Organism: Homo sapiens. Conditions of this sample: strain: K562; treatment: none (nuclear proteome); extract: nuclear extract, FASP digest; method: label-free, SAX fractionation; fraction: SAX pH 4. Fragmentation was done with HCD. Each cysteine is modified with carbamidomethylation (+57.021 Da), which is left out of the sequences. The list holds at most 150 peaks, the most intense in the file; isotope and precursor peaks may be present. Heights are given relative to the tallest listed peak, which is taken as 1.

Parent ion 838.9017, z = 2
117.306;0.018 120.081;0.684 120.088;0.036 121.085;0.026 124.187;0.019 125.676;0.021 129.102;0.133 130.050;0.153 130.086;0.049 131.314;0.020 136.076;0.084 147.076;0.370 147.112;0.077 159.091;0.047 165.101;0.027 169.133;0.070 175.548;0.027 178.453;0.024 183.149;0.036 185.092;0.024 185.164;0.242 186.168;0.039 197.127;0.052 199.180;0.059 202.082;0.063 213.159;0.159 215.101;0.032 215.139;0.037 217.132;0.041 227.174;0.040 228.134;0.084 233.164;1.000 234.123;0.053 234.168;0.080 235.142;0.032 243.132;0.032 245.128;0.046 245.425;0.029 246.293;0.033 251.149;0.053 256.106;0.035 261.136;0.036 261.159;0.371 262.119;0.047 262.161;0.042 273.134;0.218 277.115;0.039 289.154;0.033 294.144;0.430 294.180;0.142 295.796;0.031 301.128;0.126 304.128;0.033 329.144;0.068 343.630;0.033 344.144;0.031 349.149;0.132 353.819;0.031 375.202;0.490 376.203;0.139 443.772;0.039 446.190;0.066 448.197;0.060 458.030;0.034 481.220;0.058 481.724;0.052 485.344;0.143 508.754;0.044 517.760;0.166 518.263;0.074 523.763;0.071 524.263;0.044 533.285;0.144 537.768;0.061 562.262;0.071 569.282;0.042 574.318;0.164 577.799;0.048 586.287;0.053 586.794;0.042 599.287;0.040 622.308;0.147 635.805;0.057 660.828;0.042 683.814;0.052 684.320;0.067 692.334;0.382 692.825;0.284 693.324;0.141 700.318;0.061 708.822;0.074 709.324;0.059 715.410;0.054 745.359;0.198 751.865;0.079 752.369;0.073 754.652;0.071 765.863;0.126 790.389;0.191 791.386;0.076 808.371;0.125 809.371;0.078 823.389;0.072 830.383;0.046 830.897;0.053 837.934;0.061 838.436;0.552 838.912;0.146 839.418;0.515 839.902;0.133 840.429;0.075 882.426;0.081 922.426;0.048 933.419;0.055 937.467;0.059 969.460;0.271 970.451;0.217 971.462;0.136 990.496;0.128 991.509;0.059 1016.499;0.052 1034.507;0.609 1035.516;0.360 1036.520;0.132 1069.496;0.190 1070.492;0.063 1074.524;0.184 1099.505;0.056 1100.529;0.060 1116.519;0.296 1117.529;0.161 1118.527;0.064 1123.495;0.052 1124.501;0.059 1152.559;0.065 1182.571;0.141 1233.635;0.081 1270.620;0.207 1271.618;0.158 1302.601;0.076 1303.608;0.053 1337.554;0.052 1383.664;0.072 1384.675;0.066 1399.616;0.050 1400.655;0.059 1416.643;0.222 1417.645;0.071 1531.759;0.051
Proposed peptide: FINWFSHHLSNFQ (confidence 0.99)
Chemical formula: C81H105N21O19
Share of listed intensity explained: 45%
Bonds covered: 10 of 12
From protein: Nuclear cap-binding protein subunit 1 (NCBP1, Q09161)
Species: Homo sapiens
Neutral mass: 1675.789 Da
Order not fixed by the main ion series: F1-I2, S10-N11
Matched peaks: 147.076 y1+, 294.144 y2+, 745.359 y6+, 882.426 y7+, 969.460 y8+, 1116.519 y9+, 1302.601 y10+, 1416.643 y11+, 708.822 y11++, 261.159 b2+, 375.202 b3+, 1069.496 b8+, 1182.571 b9+, 1383.664 b11+, 692.334 b11++, 765.863 b12++, 130.050 y1-NH3+, 277.115 y2-NH3+, 1099.505 y9-NH3+, 1399.616 y11-NH3+, 700.318 y11-NH3++, 683.814 b11-NH3++, 233.164 a2+, 830.383 prec-NH3++, 202.082 internal SN, 228.134 internal IN, 234.123 internal NF-CO, 251.149 internal HL, 262.119 internal NF, 273.134 internal NW-CO, 301.128 internal NW, 349.149 internal SNF, 448.197 internal NWF, 120.081 Imm-F, 159.091 Imm-W, 121.085 Imm-F isotope, 234.168 a2+ isotope, 262.161 b2+ isotope, 376.203 b3+ isotope, 684.320 b11-NH3++ isotope, 709.324 y11++ isotope, 1070.492 b8+ isotope, 1117.529 y9+ isotope, 1118.527 y9+ 2nd isotope, 1303.608 y10+ isotope, 1384.675 b11+ isotope, 1417.645 y11+ isotope